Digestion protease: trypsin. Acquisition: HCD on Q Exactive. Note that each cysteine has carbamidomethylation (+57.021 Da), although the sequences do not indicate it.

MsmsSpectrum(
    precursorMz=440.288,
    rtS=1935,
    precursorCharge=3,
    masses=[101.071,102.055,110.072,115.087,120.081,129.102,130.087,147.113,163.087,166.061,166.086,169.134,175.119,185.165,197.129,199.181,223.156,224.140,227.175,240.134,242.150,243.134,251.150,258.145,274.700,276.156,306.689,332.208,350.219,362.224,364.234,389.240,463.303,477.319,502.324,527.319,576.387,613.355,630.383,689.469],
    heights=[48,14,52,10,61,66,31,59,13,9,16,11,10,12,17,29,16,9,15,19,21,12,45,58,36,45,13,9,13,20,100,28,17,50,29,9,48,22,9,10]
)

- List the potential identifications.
  * IIHIVIQLIEK [99%]

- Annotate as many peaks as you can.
  101.07 Q immonium, 102.06 E immonium, 110.07 H immonium, 129.10 y1-H2O, 130.09 y1-NH3, 147.11 y1, 199.18 a2, 223.16 internal IH-CO, 227.18 b2, 242.15 internal IQ, 243.13 internal IE, 251.15 internal IH, 258.15 y2-H2O, 276.16 y2, 306.69 y5-H2O²⁺, 350.22 internal HIV, 364.23 b3, 389.24 y3, 463.30 internal IHIV, 477.32 b4, 502.32 y4, 576.39 b5, 613.36 y5-NH3, 630.38 y5, 689.47 b6

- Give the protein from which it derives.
  Phosphoheptose isomerase (lpcA, A0A191W5M0), residues 178 to 188.

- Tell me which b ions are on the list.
  b2, b3, b4, b5 and b6.

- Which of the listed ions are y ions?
  y1, y2, y3, y4 and y5.